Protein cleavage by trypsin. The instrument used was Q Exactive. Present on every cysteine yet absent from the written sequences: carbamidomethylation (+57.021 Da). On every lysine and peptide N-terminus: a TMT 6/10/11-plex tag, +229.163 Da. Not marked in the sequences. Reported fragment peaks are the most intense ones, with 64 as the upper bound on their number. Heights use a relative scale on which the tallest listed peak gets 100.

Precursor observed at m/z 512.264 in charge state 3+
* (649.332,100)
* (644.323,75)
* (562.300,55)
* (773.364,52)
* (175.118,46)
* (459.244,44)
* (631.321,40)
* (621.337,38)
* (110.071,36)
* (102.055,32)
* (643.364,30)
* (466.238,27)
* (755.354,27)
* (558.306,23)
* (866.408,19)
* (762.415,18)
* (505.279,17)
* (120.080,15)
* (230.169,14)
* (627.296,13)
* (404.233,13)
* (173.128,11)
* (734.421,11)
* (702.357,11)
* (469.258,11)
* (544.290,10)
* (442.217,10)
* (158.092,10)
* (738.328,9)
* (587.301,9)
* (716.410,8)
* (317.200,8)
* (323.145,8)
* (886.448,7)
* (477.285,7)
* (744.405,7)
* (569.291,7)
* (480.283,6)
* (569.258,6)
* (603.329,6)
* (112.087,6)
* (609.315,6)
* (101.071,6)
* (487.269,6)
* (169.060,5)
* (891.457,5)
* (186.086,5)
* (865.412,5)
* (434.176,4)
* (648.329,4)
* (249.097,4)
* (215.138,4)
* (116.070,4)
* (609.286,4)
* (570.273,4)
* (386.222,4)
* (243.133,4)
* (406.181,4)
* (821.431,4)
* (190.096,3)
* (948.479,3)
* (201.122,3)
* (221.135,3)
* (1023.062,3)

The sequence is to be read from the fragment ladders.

The precursor, m/z 512.264 with charge state 3+, has neutral mass 1533.770 Da.

y-ion series, C-terminus onward, starting at 19.018 (water plus a proton):
y1 175.118: +156.100 = R
y3 459.244: +284.126 = a gap that fits F + H (order open)
y4 587.301: +128.057 = Q
y5 644.323: +57.022 = G
y6 773.364: +129.041 = E
y7 886.448: +113.084 = L/I
Intact peptide (MH+) less the final y ion: 648.33 = a gap of unknown composition

Starting from a proton (1.007), the b series reads from the N-terminus:
b1 317.200: +316.193 = S with the terminal +229.16
b2 404.233: +87.033 = S
b3 505.279: +101.046 = T
b4 562.300: +57.021 = G
b5 649.332: +87.032 = S
b6 762.415: +113.083 = L/I
b7 891.457: +129.042 = E
b8 948.479: +57.022 = G

These steps get as far as SSTGSLEGQ<284.126>R, leaving the gaps open. Any L could be I.

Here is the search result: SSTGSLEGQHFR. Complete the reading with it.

- HF: calculated 284.127, observed 284.126
Total: 1533.774 Da calculated, 1533.770 Da from the precursor.

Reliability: almost certain, 99%
Peak assignments:
- 649.332: b5
- 644.323: y5
- 562.300: b4
- 773.364: y6
- 175.118: y1
- 459.244: y3
- 631.321: b5-H2O
- 621.337: a5
- 110.071: imm. H
- 102.055: imm. E
- 755.354: y6-H2O
- 762.415: b6
- 505.279: b3
- 120.080: imm. F
- 230.169: tag ion
- 627.296: y5-NH3
- 404.233: b2
- 173.128: SL-CO internal
- 734.421: a6
- 544.290: b4-H2O
- 442.217: y3-NH3
- 158.092: y1-NH3
- 587.301: y4
- 317.200: b1
- 323.145: GQH internal
- 886.448: y7
- 477.285: a3
- 744.405: b6-H2O
- 569.291: y4-H2O
- 112.087: imm. R-NH3
- 101.071: imm. Q
- 487.269: b3-H2O
- 891.457: b7
- 186.086: GQ internal
- 215.138: LE-CO internal
- 570.273: y4-NH3
- 386.222: b2-H2O
- 243.133: LE internal
- 948.479: b8
- 201.122: SL internal